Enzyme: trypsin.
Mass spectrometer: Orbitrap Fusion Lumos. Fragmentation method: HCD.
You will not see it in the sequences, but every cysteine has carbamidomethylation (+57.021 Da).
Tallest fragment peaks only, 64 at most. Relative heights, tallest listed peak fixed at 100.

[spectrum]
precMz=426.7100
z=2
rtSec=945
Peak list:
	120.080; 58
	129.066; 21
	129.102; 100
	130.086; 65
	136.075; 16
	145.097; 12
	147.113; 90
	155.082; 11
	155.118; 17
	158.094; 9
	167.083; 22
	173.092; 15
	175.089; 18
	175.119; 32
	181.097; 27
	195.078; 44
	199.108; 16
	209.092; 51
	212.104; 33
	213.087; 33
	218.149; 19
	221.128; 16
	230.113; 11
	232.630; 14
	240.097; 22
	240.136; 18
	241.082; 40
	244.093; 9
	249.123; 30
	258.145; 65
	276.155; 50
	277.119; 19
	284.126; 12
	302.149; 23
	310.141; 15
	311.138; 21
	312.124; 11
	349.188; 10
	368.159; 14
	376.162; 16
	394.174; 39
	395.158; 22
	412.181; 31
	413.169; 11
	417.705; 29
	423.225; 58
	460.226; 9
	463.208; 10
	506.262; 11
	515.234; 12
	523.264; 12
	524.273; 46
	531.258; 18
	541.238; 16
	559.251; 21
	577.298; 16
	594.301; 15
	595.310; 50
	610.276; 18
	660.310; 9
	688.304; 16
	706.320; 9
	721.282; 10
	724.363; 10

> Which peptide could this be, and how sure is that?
{"QEATFEK": "secure"}

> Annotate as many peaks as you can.
- y1, 147.113
- y2, 276.155
- y3, 423.225
- y4, 524.273
- y5, 595.310
- y6, 724.363
- y1-18, 129.102
- y1-17, 130.086
- y2-18, 258.145
- y4-18, 506.262
- y5-18, 577.298
- b2-18, 240.097
- b2-17, 241.082
- b3-18, 311.138
- b3-17, 312.124
- b4-18, 412.181
- b4-17, 413.169
- b5-18, 559.251
- b6-18, 688.304
- a2, 230.113
- precursor-18^2, 417.705
- int(AT-28), 145.097
- int(AT-18), 155.082
- int(AT), 173.092
- int(TF-28), 221.128
- int(TF), 249.123
- int(FE), 277.119
- imm. F, 120.080

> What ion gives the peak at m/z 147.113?
What appears at m/z 147.113 is y1, namely the last residue (K), charge 1+.